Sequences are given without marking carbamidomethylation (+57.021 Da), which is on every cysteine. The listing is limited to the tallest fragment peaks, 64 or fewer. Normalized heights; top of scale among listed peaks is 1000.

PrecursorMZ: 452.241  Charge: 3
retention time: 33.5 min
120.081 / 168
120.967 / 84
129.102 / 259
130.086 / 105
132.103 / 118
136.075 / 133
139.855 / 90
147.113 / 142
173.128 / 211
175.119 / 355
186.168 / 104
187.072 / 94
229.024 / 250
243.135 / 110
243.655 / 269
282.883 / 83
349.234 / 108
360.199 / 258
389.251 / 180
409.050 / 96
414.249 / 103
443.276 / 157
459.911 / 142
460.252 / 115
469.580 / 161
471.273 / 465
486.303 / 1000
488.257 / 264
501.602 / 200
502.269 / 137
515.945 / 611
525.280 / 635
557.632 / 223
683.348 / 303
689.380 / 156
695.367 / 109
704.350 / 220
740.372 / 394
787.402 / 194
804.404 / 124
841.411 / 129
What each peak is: 175.119 y1 +R, 389.251 y3 +TI, 486.303 y4 +P, 243.655 y4^2, 787.402 y7 +DGE, 414.249 b4, 471.273 b5 +G, 683.348 b7 +PD, 740.372 b8 +G, 443.276 a5
Candidate peptides:
1) RLGSGPDGEPTIR, probability 0.99
Elemental formula: C56H95N19O20; Calculated monoisotopic mass: 1353.7001 Da; Share of listed intensity explained: 38%; Backbone bonds with an ion: 8 of 12; Protein match: Protein kinase C gamma type (PRKCG, P05129); Taxon: Homo sapiens; Precursor neutral mass: 1353.701 Da; Order not shown by the fragments: R1-S4, T11-I12

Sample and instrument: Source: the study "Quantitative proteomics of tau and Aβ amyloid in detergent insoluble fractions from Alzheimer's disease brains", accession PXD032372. Taxon: Homo sapiens. Recorded for this sample: material: frontal cortex; clinical group: Alzheimer's disease. The peptides come from proteins digested with trypsin. MS instrument: Orbitrap Eclipse | fragmentation: HCD.